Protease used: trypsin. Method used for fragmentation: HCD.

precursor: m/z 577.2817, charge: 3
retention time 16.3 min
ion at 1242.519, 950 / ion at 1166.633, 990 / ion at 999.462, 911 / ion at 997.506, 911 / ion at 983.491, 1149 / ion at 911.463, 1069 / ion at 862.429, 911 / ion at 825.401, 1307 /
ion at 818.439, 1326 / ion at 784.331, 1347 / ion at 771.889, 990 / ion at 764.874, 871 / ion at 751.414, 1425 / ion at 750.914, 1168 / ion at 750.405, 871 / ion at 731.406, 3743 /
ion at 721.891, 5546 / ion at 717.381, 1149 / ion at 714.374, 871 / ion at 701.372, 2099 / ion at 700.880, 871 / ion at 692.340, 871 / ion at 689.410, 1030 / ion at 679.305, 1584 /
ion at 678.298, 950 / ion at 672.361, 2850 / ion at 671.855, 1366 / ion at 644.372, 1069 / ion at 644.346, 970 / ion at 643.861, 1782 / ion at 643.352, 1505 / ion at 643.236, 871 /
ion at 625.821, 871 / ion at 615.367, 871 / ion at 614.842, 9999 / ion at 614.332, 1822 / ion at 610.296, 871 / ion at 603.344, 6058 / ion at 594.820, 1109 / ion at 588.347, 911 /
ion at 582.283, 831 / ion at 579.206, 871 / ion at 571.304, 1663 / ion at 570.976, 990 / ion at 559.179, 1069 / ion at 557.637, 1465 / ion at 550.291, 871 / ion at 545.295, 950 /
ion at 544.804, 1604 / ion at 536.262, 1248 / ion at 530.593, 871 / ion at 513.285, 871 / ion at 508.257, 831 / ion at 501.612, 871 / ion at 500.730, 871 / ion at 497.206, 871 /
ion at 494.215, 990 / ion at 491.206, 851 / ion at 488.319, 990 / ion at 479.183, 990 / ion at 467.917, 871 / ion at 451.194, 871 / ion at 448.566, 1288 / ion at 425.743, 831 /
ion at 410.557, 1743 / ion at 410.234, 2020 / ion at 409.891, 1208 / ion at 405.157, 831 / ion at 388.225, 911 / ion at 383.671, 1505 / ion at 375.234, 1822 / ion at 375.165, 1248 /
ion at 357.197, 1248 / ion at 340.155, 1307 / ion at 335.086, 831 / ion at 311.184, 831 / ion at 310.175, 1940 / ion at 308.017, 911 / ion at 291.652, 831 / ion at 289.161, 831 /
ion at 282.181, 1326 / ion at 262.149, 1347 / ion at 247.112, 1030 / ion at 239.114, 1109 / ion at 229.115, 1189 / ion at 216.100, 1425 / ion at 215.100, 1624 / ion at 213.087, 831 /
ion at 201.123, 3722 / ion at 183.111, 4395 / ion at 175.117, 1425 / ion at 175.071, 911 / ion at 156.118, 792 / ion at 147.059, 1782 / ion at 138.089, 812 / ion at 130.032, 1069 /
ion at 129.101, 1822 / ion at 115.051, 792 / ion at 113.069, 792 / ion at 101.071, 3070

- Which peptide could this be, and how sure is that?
  VM[+15.9949]SYIC[+71.0371]SQQDILSR 0.85 or none of these 0.15

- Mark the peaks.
  imm Q	101.071
y1	175.117
b2-CH4SO	183.111
b2	247.112
y2	262.149
y6-H2O 2+	357.197
y3	375.234
y4	488.319
b4	497.206
y5	603.344
b5	610.296
y6-NH3	714.374
y6	731.406
b6	784.331
b10	1242.519